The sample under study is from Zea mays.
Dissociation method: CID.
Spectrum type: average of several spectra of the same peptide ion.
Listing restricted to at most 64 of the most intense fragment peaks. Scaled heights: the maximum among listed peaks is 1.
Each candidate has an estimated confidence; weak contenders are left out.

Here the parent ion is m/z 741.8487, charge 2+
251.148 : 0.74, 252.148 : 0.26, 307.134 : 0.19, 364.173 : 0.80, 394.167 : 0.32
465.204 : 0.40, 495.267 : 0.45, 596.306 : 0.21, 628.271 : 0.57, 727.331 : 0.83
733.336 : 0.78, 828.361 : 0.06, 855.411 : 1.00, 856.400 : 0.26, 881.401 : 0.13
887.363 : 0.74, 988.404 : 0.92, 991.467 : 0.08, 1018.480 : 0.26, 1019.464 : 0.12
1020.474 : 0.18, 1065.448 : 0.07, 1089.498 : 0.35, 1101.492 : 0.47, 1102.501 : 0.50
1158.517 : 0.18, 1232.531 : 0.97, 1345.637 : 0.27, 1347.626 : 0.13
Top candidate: HIMLTC(+57.02)VYASC(+57.02)K
Confidence in the match: 99%
Alternative assignments: none
Calculated mass: 1481.6829 Da
Bonds covered: 10 of 11
Residues the ladder does not order: C11-K12
Explained peaks: 251.15 = b2, 252.15 = b2 iso1, 307.13 = y2, 364.17 = y6 2+, 394.17 = y3, 465.20 = y4, 495.27 = b4, 596.31 = b5, 628.27 = y5, 727.33 = y6, 733.34 = p-NH3 2+, 855.41 = b7, 856.40 = b7 iso1, 887.36 = y7, 988.40 = y8, 1018.48 = b8, 1089.50 = b9, 1101.49 = y9, 1102.50 = y9 iso1, 1158.52 = b10-H2O, 1232.53 = y10, 1345.64 = y11